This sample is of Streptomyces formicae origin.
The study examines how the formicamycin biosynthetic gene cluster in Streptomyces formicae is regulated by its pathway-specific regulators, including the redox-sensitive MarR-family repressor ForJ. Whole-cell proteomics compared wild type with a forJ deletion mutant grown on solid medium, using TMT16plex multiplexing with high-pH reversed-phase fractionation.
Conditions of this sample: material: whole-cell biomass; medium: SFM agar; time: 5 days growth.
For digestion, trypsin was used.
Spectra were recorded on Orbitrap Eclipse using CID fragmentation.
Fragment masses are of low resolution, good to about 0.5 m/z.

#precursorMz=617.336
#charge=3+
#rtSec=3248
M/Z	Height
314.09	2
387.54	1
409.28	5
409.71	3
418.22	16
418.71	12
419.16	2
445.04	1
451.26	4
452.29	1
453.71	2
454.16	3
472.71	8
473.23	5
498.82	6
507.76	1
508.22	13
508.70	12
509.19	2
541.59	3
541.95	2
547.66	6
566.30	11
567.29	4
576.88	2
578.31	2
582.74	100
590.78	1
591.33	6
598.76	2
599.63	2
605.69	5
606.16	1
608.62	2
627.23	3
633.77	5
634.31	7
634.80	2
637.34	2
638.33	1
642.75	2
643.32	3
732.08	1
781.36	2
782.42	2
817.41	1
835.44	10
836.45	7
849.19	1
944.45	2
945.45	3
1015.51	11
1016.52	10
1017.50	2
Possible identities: {"[TMTpro]-AYGGGAYAPTADK[TMTpro]": "99%"}
PTMs: a TMTpro tag on the N-terminus and a TMTpro tag on K13
Calculated monoisotopic mass: 1848.9867 Da
Share of listed intensity explained: 29%
Bonds covered: 5 of 12
Protein's organism: Streptomyces formicae
Order taken from the database: A1-A6, P9-A11
Assignments: 418.22 is y5++; 508.22 is b8++; 1015.51 is b8+; 566.30 is y2+; 835.44 is y5+; 472.71 is b7++; 836.45 is y5+ M+1; 567.29 is y2+ M+1; 451.26 is y1+; 453.71 is y6++; 781.36 is b6+; 578.31 is b3-H2O+; 944.45 is b7+; 452.29 is y1+ M+1